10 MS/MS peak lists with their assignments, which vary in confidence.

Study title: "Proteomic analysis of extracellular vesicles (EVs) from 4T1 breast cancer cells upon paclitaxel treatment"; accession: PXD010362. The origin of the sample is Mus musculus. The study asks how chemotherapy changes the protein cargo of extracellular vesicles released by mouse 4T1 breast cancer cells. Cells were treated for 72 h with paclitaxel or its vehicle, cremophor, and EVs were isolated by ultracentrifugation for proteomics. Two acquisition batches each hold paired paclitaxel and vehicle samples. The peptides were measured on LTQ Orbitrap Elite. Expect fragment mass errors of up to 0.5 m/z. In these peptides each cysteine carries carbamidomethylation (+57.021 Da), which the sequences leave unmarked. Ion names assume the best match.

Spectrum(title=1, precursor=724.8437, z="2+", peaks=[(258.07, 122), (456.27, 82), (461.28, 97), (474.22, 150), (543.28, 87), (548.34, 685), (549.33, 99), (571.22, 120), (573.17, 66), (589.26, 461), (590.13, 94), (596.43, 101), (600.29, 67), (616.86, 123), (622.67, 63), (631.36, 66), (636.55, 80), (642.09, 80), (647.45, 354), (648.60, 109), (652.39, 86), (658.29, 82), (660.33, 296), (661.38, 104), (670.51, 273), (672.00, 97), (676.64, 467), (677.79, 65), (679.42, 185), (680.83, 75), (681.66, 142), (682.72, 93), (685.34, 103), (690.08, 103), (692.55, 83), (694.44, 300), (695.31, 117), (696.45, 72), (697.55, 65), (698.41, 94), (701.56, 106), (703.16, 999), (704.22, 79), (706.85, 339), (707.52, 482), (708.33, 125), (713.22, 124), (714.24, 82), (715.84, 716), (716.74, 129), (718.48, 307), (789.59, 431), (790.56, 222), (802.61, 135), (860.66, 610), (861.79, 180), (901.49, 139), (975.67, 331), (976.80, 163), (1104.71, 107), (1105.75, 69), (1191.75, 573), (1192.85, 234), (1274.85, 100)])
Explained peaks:
461.28 y4
548.34 y5 +S
647.45 y6 +V
718.48 y7 +A
789.59 y8 +A
860.66 y9 +A
975.67 y10 +D
1104.71 y11 +E
1191.75 y12 +S
596.43 y12 2+
676.64 y13 2+ +C
258.07 b2 +PC
474.22 b4 +SE
589.26 b5 +D
660.33 b6 +A
901.49 b9 +AAV
456.27 b4-H2O
571.22 b5-H2O
715.84 prec-H2O 2+
549.33 y5 M+1
590.13 b5 M+1
648.60 y6 M+1
661.38 b6 M+1
790.56 y8 M+1
861.79 y9 M+1
976.80 y10 M+1
1105.75 y11 M+1
1192.85 y12 M+1
Peptide: PCSEDAAAVSASKR (secure)

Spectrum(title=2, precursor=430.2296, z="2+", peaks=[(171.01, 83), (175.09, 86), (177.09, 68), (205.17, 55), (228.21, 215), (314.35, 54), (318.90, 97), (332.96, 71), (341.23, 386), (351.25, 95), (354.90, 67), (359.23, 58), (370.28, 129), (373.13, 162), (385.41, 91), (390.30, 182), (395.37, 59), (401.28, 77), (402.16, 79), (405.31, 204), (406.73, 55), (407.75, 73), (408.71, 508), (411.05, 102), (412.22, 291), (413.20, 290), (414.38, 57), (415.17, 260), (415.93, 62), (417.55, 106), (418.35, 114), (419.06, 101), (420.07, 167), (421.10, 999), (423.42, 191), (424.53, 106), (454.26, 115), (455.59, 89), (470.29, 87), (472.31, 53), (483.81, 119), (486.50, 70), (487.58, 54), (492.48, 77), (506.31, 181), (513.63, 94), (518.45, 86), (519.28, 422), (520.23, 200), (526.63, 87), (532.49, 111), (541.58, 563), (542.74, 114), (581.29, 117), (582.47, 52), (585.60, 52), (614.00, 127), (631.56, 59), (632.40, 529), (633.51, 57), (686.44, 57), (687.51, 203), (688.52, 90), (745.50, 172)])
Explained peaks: nothing assigned
Peptide: unidentified

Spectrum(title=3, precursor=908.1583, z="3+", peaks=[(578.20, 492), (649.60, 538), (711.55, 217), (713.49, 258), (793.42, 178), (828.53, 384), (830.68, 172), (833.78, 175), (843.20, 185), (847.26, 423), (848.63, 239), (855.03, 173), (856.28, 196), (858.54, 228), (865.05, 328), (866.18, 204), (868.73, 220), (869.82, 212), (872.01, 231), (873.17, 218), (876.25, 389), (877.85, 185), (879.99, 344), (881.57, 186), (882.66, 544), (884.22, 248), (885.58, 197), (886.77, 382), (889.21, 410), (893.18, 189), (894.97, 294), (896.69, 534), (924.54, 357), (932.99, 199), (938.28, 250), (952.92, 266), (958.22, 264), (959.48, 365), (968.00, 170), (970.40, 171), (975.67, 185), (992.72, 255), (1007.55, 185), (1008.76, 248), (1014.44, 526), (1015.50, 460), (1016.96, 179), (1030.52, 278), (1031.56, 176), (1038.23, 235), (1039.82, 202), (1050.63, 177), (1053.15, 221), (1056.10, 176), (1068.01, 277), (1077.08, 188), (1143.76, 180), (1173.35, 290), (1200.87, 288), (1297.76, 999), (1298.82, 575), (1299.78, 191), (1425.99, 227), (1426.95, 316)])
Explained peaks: nothing assigned
Peptide: none found

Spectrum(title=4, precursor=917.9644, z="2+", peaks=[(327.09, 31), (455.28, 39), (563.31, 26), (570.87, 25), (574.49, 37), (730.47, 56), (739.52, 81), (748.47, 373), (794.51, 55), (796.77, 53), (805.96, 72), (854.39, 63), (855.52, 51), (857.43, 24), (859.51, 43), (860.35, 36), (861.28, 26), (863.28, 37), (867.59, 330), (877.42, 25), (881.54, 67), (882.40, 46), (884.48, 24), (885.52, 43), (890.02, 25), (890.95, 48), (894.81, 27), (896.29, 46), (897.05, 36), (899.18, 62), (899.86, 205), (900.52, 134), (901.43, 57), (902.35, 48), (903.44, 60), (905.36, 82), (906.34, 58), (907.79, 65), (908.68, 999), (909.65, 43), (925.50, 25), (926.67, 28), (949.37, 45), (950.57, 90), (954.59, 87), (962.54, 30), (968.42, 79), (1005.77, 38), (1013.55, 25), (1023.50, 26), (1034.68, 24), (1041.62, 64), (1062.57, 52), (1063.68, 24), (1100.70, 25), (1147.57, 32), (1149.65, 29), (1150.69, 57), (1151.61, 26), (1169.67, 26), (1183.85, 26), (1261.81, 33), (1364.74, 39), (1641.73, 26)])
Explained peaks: nothing assigned
Peptide: unassigned

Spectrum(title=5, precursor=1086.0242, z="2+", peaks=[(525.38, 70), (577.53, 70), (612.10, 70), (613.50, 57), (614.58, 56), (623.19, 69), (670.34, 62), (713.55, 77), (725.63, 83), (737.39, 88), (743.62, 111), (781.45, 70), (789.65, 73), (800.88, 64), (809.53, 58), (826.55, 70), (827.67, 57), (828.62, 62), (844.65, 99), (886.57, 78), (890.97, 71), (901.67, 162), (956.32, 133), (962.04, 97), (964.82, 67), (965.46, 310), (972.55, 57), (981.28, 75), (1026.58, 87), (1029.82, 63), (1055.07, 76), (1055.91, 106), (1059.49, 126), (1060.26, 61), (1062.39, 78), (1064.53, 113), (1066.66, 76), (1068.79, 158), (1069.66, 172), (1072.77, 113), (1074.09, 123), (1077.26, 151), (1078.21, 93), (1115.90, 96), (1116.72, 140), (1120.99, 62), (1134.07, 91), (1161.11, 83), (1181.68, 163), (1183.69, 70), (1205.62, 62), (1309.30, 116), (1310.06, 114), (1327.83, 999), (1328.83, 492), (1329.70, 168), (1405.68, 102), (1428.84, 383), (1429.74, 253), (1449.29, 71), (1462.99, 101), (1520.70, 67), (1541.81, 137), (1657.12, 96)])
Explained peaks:
525.38 y4
901.67 y7 +TCD
1115.90 y9 +TL
1327.83 y11 +PD
1428.84 y12 +T
1541.81 y13 +L
828.62 y14 2+ +N
1029.82 y17 2+ +EIC
743.62 b6
844.65 b7 +T
956.32 y16-H2O 2+
613.50 b5-NH3
725.63 b6-H2O
826.55 b7-H2O
1077.26 prec-H2O 2+
1328.83 y11 M+1
1429.74 y12 M+1
Peptide: LEICNLTPDTLTCDSYKK (secure)

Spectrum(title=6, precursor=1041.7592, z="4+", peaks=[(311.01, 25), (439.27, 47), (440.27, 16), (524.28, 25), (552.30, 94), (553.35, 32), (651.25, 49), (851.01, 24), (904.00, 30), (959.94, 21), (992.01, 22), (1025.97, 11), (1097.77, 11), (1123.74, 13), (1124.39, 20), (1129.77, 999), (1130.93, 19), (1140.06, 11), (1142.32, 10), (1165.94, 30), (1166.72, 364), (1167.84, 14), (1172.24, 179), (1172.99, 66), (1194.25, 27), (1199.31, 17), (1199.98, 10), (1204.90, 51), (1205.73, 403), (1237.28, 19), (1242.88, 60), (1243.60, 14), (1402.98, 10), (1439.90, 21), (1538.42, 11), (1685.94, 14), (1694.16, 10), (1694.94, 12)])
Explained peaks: nothing assigned
Peptide: no peptide assigned

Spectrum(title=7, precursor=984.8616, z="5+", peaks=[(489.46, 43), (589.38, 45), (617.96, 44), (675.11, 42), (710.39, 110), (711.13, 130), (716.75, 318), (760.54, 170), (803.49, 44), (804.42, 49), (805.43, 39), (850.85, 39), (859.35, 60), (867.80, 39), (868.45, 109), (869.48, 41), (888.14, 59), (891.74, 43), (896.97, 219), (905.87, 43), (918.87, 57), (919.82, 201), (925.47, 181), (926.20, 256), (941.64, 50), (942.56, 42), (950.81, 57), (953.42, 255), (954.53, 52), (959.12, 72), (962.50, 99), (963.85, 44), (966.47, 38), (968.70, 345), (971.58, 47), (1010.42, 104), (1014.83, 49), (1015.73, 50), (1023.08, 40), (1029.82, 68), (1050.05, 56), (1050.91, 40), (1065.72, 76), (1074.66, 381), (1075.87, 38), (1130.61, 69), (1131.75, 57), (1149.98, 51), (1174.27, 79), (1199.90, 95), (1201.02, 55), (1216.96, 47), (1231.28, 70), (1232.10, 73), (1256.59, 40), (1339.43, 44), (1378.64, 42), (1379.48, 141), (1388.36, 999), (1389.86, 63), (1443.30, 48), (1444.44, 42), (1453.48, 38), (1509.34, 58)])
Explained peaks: nothing assigned
Peptide: unidentified

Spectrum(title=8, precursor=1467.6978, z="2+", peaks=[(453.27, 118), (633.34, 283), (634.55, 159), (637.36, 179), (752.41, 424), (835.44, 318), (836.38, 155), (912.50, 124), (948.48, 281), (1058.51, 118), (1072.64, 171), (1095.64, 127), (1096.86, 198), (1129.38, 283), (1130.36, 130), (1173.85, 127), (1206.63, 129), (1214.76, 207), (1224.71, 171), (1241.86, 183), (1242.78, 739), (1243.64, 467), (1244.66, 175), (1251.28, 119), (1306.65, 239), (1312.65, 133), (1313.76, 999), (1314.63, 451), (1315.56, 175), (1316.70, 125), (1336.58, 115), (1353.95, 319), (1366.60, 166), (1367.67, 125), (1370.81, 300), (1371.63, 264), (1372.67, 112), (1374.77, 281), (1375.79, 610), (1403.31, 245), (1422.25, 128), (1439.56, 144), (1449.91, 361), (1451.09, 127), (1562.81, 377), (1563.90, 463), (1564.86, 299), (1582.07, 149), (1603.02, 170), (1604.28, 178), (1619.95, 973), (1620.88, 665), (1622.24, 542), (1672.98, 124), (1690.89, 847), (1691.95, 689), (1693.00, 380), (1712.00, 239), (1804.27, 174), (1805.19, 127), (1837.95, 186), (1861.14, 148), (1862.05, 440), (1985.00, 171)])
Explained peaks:
633.34 y5
835.44 y7 +SD
948.48 y8 +I
1095.64 y9 +F
1562.81 y13
1619.95 y14 +G
1690.89 y15 +A
1861.14 y17 +GI
1374.77 y24 2+
453.27 b4
637.36 b6 +AL
752.41 b7 +D
912.50 b8 +C
1072.64 b9 +C
1129.38 b10 +G
1313.76 b12 +IA
1370.81 b13 +G
1837.95 b17
1985.00 b18 +F
1206.63 y10-NH3
1422.25 y25-H2O 2+
1224.71 b11-H2O
836.38 y7 M+1
1130.36 b10 M+1
1314.63 b12 M+1
1371.63 b13 M+1
1620.88 y14 M+1
1691.95 y15 M+1
Peptide: AIHMALDCCGIAGPLEQFISDTCPKK via the M+2 peak (probable)

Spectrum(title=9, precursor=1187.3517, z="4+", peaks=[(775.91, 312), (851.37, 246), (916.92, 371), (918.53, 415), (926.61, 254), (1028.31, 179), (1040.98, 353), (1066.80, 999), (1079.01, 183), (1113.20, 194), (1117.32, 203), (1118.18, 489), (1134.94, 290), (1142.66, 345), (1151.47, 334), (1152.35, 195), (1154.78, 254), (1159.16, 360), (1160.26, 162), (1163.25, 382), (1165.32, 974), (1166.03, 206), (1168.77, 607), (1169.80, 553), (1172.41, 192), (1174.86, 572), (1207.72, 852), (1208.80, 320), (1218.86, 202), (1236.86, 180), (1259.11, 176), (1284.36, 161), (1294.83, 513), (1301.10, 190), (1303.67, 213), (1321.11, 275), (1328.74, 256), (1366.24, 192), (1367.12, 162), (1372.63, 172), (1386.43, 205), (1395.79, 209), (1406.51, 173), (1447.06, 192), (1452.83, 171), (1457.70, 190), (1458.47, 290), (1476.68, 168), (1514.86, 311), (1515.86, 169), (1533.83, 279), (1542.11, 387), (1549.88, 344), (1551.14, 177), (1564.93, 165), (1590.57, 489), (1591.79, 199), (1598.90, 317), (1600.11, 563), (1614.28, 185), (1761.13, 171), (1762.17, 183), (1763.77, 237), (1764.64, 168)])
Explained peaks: nothing assigned
Peptide: no peptide assigned

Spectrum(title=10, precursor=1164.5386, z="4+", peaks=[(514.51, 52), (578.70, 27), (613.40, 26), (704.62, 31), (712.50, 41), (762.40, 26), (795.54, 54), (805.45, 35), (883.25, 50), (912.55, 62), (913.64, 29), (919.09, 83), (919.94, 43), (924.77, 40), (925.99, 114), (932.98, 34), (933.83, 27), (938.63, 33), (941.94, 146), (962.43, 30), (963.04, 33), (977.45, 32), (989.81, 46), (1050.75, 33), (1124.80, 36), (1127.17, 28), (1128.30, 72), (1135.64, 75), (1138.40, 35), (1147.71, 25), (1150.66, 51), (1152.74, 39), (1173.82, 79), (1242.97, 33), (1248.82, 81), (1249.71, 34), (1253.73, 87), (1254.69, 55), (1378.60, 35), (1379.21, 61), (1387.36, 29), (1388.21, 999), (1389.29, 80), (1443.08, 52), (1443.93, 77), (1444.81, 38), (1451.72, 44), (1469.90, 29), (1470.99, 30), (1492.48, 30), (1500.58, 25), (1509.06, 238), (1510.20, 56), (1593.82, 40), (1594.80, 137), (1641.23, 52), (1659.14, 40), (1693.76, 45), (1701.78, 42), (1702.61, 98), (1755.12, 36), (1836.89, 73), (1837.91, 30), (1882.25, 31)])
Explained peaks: nothing assigned
Peptide: no peptide assigned